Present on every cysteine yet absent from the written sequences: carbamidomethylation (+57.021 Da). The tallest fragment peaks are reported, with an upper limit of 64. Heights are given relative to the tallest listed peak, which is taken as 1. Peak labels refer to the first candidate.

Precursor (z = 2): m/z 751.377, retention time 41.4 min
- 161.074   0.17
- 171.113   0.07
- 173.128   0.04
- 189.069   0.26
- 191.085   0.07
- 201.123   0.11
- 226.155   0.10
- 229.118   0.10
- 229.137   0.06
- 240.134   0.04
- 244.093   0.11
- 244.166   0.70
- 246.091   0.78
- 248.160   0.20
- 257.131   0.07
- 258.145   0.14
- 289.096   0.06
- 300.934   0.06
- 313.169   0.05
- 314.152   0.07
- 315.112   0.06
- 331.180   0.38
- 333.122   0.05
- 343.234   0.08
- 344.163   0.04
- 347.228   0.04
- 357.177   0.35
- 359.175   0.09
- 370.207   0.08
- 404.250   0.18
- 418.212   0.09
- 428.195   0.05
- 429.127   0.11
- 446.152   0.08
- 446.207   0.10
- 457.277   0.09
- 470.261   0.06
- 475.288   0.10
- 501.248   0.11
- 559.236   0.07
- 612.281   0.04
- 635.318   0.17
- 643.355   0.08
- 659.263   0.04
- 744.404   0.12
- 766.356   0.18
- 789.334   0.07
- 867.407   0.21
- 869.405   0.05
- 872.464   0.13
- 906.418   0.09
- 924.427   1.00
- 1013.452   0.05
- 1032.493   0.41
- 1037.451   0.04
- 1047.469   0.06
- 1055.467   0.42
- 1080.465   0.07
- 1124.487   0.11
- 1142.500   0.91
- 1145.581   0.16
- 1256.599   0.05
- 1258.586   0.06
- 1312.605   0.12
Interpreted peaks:
y2 +PK	244.17
y3 +V	343.23
y4 +N	457.28
y5 +W	643.36
y6 +T	744.40
y7 +Q	872.46
y8 +C	1032.49
y9 +L	1145.58
b2 +ID	229.12
b3 +Q	357.18
b4 +L	470.26
b10	1258.59
y2-H2O	226.16
y10-NH3	1256.60
b5-H2O	612.28
b9-NH3	1142.50
a2	201.12
internal TWNV	501.25
Candidate sequences: {"IDQLCQTWNVPK": "99%"}
Modified residues: only the fixed ones; Elemental formula: C66H104N18O20S; Bonds covered: 9 of 11; Residues whose order the peaks leave open: I1-D2, P11-K12
Likely interfering peptide: GMGLSMGTMCAGVTK (2+), giving b2 189.07, b3 246.09, y2 248.16, y3 347.23, b4 359.18, y4 404.25, b5 446.21, y5 475.29, y6 635.32, y7 766.36, y8 867.41, y9 924.43, y10 1055.47, y13 1312.61

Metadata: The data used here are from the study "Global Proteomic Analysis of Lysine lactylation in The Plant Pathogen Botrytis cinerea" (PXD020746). Recorded for this sample: organism: Botrytis cinerea; strain: B05.10; material: mycelium; genotype: wild type; medium: YEPD; extract: anti-lactyllysine enriched tryptic peptides. The digest was prepared with trypsin. Fragment spectra were generated by HCD and measured on Q Exactive HF.